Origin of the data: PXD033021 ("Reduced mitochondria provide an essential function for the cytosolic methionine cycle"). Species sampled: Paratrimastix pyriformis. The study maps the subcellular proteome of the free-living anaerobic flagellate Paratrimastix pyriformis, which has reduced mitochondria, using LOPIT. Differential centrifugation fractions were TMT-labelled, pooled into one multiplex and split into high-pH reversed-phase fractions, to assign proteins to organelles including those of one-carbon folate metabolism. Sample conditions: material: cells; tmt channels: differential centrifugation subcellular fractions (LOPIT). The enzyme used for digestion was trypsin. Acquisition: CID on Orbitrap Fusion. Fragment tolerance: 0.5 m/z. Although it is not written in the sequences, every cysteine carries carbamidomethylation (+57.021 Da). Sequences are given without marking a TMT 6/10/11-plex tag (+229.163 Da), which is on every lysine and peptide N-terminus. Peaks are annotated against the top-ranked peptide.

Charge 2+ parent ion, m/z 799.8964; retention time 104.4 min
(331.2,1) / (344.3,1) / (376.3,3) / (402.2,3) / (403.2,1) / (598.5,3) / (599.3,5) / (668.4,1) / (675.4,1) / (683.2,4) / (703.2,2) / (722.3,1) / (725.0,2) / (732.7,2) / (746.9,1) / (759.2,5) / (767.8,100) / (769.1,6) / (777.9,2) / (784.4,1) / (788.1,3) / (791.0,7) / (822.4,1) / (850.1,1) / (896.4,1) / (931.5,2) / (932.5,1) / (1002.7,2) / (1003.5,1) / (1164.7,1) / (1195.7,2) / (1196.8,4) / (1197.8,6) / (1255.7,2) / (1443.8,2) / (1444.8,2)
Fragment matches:
791.0 parent-H2O++
Peptide candidates:
#1 NTEEFWQM[+15.9949]LR [0.90]
Mods: oxidation on M8
Chemical formula: C68[13C]4H108N17[15N]O21S
Theoretical neutral mass: 1597.7762 Da
Precursor error: +1.3 ppm
Explained intensity: 4%
Protein: Narbonolide/10-deoxymethynolide synthase PikA1 (PAPYR_8948, A0ABQ8U9J5)
Location: 11672-11681
Residues the ladder does not order: N1-R10